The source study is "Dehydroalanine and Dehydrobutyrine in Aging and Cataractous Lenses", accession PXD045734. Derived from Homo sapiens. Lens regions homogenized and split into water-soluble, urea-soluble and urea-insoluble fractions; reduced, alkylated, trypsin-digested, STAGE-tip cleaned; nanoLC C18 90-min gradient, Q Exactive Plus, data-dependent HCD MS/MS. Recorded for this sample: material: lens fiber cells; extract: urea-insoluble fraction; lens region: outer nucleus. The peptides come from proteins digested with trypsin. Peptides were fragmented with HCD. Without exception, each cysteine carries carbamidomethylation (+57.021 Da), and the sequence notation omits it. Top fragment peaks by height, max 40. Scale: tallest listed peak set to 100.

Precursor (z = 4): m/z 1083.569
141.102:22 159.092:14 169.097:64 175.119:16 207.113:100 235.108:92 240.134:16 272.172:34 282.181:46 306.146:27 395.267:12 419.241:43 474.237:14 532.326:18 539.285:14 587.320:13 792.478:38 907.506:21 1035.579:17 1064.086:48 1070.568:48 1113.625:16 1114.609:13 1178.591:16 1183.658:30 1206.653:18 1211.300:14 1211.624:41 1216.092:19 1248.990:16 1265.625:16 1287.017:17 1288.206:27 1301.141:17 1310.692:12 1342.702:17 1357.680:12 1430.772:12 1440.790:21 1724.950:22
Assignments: no assignments
Proposed peptide: not identified
Precursor neutral mass: 4330.247 Da